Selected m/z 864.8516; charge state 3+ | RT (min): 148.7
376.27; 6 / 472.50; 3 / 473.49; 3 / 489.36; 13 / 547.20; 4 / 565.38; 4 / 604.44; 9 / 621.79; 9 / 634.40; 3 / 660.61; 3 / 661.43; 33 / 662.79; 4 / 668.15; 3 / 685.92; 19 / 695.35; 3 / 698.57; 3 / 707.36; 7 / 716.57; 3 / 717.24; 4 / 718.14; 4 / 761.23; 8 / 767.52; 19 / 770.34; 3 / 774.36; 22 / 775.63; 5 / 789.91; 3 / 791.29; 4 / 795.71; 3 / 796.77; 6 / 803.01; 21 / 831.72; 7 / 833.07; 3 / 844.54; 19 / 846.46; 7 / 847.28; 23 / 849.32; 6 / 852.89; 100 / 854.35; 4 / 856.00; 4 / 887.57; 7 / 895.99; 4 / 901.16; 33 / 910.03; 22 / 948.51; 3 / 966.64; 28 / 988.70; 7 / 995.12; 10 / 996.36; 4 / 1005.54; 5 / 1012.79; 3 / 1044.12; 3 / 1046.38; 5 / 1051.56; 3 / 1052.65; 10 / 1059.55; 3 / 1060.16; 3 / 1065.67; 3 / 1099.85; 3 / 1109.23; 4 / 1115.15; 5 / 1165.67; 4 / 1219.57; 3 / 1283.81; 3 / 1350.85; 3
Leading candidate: (tmt)-QK(tmt)VEWLQYATLLGDLK(tmt)
Confidence in the match: very strong, 99%
Chemical formula: C113[13C]12H201N24[15N]3O31; Calculated monoisotopic mass: 2591.5295 Da; Mass error: +1.3 ppm; Intensity explained: 50%; Measured neutral mass: 2591.533 Da; Residues whose order the peaks leave open: Q1-W5
Marked peaks: 376.27 y1, 489.36 y2, 565.38 b5++, 604.44 y3, 621.79 b6++, 661.43 y4, 685.92 b7++, 767.52 b8++, 774.36 y5, 803.01 b9++, 844.54 b10-H2O++, 887.57 y6, 901.16 b11-H2O++, 910.03 b11++, 966.64 b12++, 988.70 y7, 995.12 b13++, 1052.65 b14++, 1350.85 y10

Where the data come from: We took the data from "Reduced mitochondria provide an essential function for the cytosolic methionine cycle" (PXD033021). Species sampled: Paratrimastix pyriformis. Protein digestion was performed with trypsin. Instrument: Orbitrap Fusion; fragmentation: CID. Fragments were measured at unit resolution, so match them within 0.5 m/z.